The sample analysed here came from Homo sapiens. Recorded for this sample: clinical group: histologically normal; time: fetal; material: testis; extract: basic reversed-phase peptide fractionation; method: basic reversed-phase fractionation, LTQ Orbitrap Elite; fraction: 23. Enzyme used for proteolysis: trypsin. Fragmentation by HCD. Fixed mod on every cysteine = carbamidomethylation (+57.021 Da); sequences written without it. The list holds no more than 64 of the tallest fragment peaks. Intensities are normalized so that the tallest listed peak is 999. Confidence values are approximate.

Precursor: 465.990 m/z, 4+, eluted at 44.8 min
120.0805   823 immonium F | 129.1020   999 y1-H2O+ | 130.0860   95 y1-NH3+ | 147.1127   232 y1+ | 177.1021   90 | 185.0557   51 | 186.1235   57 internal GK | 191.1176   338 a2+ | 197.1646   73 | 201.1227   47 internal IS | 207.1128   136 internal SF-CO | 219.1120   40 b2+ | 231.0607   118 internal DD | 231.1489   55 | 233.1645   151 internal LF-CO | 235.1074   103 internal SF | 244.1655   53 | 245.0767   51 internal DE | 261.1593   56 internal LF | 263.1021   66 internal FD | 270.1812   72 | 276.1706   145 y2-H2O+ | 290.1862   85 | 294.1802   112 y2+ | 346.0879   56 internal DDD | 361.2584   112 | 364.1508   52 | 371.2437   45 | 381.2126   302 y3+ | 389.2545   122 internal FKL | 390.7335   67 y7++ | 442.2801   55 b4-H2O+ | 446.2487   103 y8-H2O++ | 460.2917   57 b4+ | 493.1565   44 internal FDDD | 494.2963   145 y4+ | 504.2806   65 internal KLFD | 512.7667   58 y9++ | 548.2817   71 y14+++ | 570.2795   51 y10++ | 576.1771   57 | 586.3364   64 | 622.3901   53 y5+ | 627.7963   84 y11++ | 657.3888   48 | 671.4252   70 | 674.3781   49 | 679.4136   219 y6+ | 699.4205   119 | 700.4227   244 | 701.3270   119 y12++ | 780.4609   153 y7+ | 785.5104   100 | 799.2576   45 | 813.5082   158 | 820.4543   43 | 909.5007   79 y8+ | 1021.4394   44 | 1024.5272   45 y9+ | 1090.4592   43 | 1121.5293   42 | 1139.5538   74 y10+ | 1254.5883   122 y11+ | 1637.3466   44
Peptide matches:
- AFKLFDDDETGKISFK: confident
Modified residues: none | Theoretical neutral mass: 1859.9305 Da | Protein: Centrin-2 (CETN2, P41208) | Taxon: Homo sapiens | Measured neutral mass: 1859.931 Da | Order not fixed by the main ion series: A1-F2, K3-L4